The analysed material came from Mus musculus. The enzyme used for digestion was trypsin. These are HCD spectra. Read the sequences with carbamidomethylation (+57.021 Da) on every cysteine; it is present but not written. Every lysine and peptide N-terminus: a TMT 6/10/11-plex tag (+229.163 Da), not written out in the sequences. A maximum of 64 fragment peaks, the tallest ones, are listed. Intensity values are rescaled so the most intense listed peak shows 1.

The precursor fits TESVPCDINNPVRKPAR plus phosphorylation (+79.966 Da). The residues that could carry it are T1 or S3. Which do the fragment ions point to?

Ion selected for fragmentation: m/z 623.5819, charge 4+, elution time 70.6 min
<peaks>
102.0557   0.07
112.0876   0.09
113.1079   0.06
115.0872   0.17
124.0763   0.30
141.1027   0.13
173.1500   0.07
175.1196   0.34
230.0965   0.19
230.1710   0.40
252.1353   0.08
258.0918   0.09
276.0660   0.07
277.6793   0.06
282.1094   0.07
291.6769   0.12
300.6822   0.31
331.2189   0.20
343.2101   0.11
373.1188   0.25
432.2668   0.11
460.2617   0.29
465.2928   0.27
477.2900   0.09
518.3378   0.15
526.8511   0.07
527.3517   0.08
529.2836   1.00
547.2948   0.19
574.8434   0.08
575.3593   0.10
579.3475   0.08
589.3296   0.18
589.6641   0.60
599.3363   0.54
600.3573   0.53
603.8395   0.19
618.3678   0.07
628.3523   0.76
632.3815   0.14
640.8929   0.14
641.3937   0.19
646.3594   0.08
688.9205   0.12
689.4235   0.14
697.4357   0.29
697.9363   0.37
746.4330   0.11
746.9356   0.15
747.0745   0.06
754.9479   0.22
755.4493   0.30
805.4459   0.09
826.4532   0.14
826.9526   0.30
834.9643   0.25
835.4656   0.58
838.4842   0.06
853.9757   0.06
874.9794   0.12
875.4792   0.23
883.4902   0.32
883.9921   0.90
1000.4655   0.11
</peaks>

Ion(s) b1+ at 331.2189 and b2+ at 460.2617: match for S3, no match for T1. Assigned site S3: TES(+79.97)VPCDINNPVRKPAR.

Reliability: 99%
What each peak is: 102.0557 = imm. E | 112.0876 = imm. R-NH3 | 175.1196 = y1+ | 230.1710 = tag ion | 331.2189 = b1+ | 343.2101 = y3+ | 373.1188 = internal PCD | 432.2668 = a2+ | 460.2617 = b2+ | 465.2928 = y10+++ | 518.3378 = y7-NH3++ | 526.8511 = y7++ | 527.3517 = y7++ M+1 | 529.2836 = b3-H3PO4+ | 575.3593 = y8-NH3++ | 589.3296 = y13+++ | 628.3523 = b4-H3PO4+ | 632.3815 = y9-NH3++ | 640.8929 = y9++ | 641.3937 = y9++ M+1 | 688.9205 = y10-NH3++ | 689.4235 = y10-NH3++ M+1 | 697.4357 = y10++ | 697.9363 = y10++ M+1 | 746.4330 = y11-NH3++ | 746.9356 = y11-NH3++ M+1 | 754.9479 = y11++ | 755.4493 = y11++ M+1 | 826.4532 = y12-NH3++ | 834.9643 = y12++ | 874.9794 = y13-NH3++ | 875.4792 = y13-NH3++ M+1 | 883.4902 = y13++ | 1000.4655 = b7-H3PO4+